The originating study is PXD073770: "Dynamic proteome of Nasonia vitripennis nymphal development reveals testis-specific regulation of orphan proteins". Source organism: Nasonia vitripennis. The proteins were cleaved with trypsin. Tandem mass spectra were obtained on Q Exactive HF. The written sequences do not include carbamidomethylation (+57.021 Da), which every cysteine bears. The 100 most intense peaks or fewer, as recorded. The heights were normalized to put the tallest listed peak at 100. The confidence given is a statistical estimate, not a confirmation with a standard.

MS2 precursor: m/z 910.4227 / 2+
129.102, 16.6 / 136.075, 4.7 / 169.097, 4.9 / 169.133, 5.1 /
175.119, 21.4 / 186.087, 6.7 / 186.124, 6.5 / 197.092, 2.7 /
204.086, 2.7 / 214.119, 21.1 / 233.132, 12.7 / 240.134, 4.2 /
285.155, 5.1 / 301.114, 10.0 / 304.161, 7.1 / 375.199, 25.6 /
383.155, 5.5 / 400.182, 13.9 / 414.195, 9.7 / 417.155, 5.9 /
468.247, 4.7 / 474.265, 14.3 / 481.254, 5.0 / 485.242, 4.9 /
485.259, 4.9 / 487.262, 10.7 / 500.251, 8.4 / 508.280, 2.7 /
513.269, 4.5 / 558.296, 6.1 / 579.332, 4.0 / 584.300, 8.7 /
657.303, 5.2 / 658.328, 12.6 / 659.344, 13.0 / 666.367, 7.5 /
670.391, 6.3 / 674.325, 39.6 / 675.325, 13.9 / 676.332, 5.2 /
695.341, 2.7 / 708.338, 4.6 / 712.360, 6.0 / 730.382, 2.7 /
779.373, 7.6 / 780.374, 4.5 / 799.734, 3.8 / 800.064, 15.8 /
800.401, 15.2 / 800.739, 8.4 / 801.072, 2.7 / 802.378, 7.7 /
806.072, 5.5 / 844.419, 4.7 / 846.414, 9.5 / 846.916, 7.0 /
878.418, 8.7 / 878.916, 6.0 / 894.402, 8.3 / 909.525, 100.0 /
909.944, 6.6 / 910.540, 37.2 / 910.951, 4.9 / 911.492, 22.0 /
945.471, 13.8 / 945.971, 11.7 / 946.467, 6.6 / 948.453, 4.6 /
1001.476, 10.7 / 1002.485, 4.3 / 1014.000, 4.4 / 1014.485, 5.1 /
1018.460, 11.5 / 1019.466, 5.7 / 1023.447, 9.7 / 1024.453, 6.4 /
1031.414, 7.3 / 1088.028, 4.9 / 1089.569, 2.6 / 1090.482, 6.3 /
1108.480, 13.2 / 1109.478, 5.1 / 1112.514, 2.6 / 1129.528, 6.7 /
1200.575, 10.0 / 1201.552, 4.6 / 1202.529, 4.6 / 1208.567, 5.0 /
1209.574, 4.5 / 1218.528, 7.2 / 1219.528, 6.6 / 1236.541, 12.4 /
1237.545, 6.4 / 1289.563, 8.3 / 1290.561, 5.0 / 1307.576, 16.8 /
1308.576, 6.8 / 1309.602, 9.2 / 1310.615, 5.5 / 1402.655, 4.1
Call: VNADLAQCQQW[Dioxidation]VAER (confidence 0.85); alternatively something else (confidence 0.15)
Formula: C75H118N24O27S
Monoisotopic mass: 1818.8319 Da
Share of listed intensity explained: 36%
Backbone bonds with an ion: 11 of 14
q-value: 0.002
Precursor neutral mass: 1818.831 Da
Interpreted peaks: 175.119 y1+ | 186.124 a2+ | 197.092 b2-NH3+ | 214.119 b2+ | 285.155 b3+ | 301.114 int NAD | 304.161 y2+ | 375.199 y3+ | 383.155 b4-NH3+ | 400.182 b4+ | 414.195 int NADL | 417.155 int QCQ | 474.265 y4+ | 513.269 b5+ | 584.300 b6+ | 674.325 y5-H2O+ | 675.325 y5-H2O+ iso1 | 676.332 y5-H2O+ iso2 | 695.341 b7-NH3+ | 712.360 b7+ | 802.378 y6-H2O+ | 948.453 y7+ | 1090.482 y8-H2O+ | 1108.480 y8+ | 1109.478 y8+ iso1 | 1218.528 y9-H2O+ | 1219.528 y9-H2O+ iso1 | 1236.541 y9+ | 1237.545 y9+ iso1 | 1289.563 y10-H2O+ | 1290.561 y10-H2O+ iso1 | 1307.576 y10+ | 1308.576 y10+ iso1 | 1402.655 y11-H2O+